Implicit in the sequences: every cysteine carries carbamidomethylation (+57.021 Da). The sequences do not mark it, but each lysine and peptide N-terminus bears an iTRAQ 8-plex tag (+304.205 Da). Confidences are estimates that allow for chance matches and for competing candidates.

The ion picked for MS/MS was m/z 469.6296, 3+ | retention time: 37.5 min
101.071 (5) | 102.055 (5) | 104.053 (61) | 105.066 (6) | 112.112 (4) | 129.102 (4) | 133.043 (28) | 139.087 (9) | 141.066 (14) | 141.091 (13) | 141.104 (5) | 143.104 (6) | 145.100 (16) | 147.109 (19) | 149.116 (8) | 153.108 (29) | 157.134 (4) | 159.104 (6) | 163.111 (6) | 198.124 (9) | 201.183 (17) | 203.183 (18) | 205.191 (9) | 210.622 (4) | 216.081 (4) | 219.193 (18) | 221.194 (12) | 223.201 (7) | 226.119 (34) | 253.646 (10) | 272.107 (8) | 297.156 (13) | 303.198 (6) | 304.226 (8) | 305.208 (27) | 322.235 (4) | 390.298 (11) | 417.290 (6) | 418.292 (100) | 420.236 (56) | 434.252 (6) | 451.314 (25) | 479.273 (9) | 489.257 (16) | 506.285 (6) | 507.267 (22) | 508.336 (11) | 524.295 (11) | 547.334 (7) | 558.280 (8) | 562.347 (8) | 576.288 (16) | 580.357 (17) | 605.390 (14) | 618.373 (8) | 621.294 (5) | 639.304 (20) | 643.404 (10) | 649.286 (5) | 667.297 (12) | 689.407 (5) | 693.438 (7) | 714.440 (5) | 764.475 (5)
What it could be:
1. IPQALEK | 98%
Chemical formula: C50[13C]14H111N15[15N]2O17
Precursor mass error: -6.0 ppm
Explained intensity: 25%
Bonds covered: 5 of 6
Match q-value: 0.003
Neutral mass: 1405.867 Da
Explained peaks: [(418.292, "b1"), (305.208, "cleaved tag"), (451.314, "y1"), (580.357, "y2"), (390.298, "a1"), (643.404, "b3"), (562.347, "y2-H2O"), (693.438, "y3"), (764.475, "y4"), (102.055, "immonium E"), (714.440, "b4"), (101.071, "immonium Q")]

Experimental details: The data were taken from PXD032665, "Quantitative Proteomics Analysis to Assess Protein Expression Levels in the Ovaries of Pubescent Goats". Organism: Capra hircus. Sample conditions: strain: Anhui white goat; material: ovary; itraq mix: prepubertal and pubertal ovaries. Protease used: trypsin. Instrument for these spectra: Q Exactive HF.